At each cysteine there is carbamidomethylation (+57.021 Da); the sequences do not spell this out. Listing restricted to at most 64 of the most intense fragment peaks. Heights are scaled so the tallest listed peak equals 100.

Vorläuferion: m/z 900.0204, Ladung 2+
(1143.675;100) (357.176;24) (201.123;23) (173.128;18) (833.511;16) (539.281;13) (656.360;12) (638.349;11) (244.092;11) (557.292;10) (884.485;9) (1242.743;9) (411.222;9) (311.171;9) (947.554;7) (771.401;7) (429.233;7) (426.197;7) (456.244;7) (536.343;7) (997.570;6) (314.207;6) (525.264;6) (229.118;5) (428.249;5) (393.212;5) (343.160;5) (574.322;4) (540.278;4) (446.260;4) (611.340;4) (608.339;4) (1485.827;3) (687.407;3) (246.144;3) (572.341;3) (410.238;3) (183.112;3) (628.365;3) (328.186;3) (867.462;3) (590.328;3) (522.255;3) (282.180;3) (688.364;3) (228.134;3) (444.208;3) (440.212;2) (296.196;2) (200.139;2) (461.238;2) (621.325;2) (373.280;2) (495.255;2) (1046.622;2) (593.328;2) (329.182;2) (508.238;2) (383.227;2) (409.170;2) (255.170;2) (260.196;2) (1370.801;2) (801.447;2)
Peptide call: TVLDQVPVNPSLYLIK
Probability correct: 99%
Elemental formula: C84H139N19O24
Calculated monoisotopic mass: 1798.0240 Da
Error: +1.2 ppm
Matched intensity: 79%
Bonds covered: 11 of 15
Fragment ions: 260.196: y2; 373.280: y3; 536.343: y4; 833.511: y7; 947.554: y8; 1046.622: y9; 1143.675: y10; 572.341: y10²⁺; 1242.743: y11; 1370.801: y12; 1485.827: y13; 201.123: b2; 314.207: b3; 429.233: b4; 557.292: b5; 656.360: b6; 183.112: b2-H2O; 296.196: b3-H2O; 411.222: b4-H2O; 539.281: b5-H2O; 638.349: b6-H2O; 173.128: a2; 628.365: a6; 200.139: internal QV-CO; 228.134: internal QV; 229.118: internal LD; 244.092: internal DQ; 311.171: internal PVN; 328.186: internal VLD; 343.160: internal DQV; 357.176: internal LDQ; 410.238: internal VPVN; 440.212: internal DQVP; 456.244: internal VLDQ; 461.238: internal PSLY; 495.255: internal PVNPS; 574.322: internal PSLYL; 608.339: internal PVNPSL; 687.407: internal PSLYLI

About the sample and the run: Species of origin: Homo sapiens. Fragmentation type: HCD.